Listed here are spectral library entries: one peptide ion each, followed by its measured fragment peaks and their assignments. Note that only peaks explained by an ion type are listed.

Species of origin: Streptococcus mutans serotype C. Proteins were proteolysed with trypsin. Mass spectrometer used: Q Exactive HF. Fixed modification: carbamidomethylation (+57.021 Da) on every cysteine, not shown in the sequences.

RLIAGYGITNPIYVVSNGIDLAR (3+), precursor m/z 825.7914
175.119=17 y1
183.148=38 int. PI-CO
211.144=13 int. PI
216.098=6 int. TN
359.239=32 y3
374.206=8 int. PIY
464.273=14 b9-H2O++
473.276=12 b9++
474.270=7 y4
521.299=7 b10-H2O++
578.827=17 b11++
644.372=18 y6
674.398=7 b6
731.414=31 b7
758.422=24 y7
844.507=25 b8
845.444=68 y8
927.525=12 b9-H2O
944.516=66 y9
945.534=37 b9
1031.602=7 a10
1042.570=5 b10-NH3
1043.584=56 y10
1059.591=100 b10
1189.609=5 y11-NH3
1206.647=86 y11
1269.718=14 b12
1416.791=5 y13
1432.794=5 b13
1513.866=5 b14-H2O
Estimated confidence: confident, 99%

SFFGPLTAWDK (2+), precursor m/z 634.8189
120.081=88 imm. F
129.102=24 y1-H2O
130.086=8 y1-NH3
147.113=10 y1
159.092=17 imm. W
207.113=100 a2
235.108=28 b2
448.218=8 y3
519.253=8 y4
620.309=19 y5
830.432=20 y7
887.454=41 y8
1034.525=21 y9
Estimated confidence: confident, 99%

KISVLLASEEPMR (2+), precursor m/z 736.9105
214.195=11 a2
403.213=14 y3
748.324=24 y6
819.367=54 y7
932.450=63 y8
1045.531=59 y9
1231.627=100 y11
1344.702=17 y12
Estimated confidence: confident, 99%

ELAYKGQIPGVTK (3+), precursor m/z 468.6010
102.055=10 a1
129.102=100 y1-H2O
130.086=8 y1-NH3
136.076=51 imm. Y
147.113=28 y1
155.081=33 int. PG
215.140=32 a2
230.150=6 y2-H2O
248.160=29 y2
251.154=23 y5++
254.150=19 int. PGV
292.166=8 int. YK
355.197=8 int. PGVT
404.248=17 y4
464.282=8 y9++
483.293=7 y5-H2O
501.301=86 y5
614.386=6 y6
772.394=23 b7-H2O
799.462=20 y8
Estimated confidence: confident, 99%